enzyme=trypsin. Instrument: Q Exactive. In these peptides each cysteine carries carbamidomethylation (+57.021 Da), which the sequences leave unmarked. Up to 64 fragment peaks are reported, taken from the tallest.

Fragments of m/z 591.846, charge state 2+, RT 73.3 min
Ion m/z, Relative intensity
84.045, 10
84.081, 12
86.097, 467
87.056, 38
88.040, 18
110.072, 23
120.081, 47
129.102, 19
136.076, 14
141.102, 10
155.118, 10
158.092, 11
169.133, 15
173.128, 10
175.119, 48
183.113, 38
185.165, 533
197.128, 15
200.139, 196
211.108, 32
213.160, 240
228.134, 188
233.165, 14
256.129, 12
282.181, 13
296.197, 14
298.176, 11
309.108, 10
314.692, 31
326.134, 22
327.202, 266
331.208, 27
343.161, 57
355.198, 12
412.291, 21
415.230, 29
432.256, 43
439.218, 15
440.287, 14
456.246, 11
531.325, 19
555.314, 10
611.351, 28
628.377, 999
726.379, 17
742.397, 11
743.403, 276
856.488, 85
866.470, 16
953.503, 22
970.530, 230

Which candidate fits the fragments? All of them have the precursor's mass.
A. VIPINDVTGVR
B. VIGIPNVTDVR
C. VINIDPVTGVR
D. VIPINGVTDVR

VINIDPVTGVR, choice C.

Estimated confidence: high, 99%
Interpreted peaks:
86.097 → imm L/I
87.056 → imm N
88.040 → imm D
158.092 → y1-NH3
169.133 → int PV-CO
175.119 → y1
185.165 → a2
197.128 → int PV
200.139 → int IN-CO
213.160 → b2
228.134 → int IN
298.176 → int PVT
314.692 → y6 2+
327.202 → b3
331.208 → y3
343.161 → int NID
355.198 → int PVTG
412.291 → a4
415.230 → y4-NH3
432.256 → y4
440.287 → b4
456.246 → int INID
531.325 → y5
555.314 → b5
611.351 → y6-NH3
628.377 → y6
726.379 → y7-NH3
743.403 → y7
856.488 → y8
953.503 → y9-NH3
970.530 → y9